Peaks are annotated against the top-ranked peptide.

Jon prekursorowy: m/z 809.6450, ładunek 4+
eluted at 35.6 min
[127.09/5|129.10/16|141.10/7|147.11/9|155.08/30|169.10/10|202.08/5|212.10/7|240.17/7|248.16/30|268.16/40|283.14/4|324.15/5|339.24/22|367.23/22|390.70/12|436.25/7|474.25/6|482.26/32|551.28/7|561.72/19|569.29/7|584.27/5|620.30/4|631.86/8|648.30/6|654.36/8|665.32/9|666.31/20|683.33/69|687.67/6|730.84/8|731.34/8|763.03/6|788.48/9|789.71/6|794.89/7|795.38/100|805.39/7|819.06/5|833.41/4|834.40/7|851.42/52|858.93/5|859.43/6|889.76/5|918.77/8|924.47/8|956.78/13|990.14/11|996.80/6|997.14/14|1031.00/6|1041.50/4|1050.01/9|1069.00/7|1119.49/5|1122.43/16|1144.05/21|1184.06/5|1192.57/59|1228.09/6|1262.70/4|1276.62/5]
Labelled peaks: y1 (147.11); y2 (248.16); y4 (474.25); y9 (1122.43); y9(2+) (561.72); y12(2+) (730.84); y13(2+) (794.89); y14(2+) (858.93); y17(2+) (1031.00); y17(3+) (687.67); y19(2+) (1144.05); y19(3+) (763.03); y20(2+) (1192.57); y20(3+) (795.38); y21(2+) (1228.09); y21(3+) (819.06); y22(2+) (1276.62); y25(3+) (956.78); b2 (155.08); b3 (268.16); b4 (367.23); b5 (482.26); b6 (569.29); b7 (683.33); b9 (851.42); y1-H2O (129.10); y20-NH3(2+) (1184.06); b6-H2O (551.28); b7-H2O (665.32); b7-NH3 (666.31); b9-H2O (833.41); b9-NH3 (834.40); a2 (127.09); a3 (240.17); a4 (339.24); internal PA-CO (141.10); internal PA (169.10); internal SN (202.08); internal NP (212.10); internal NPA (283.14); internal PPE (324.15); y12(2+)+i (731.34); y14(2+)+i (859.43)
First choice: PGLVDSNPAPPESQEKKPLKPC(+57.02)C(+57.02)AC(+57.02)PETK via the M+1 peak (confidence 90%)
Modified residues: carbamidomethylation on C22, carbamidomethylation on C23 and carbamidomethylation on C25; Theoretical neutral mass: 3233.5519 Da; Explained intensity: 83%; Protein: Cytochrome c oxidase copper chaperone (COX17, Q14061); Protein positions: 2-30; Protein's organism: Homo sapiens; Measured neutral mass: 3234.551 Da (M+1 peak)

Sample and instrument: This one is from Homo sapiens. Proteins were cut into peptides with trypsin. For these spectra the fragmentation method was HCD.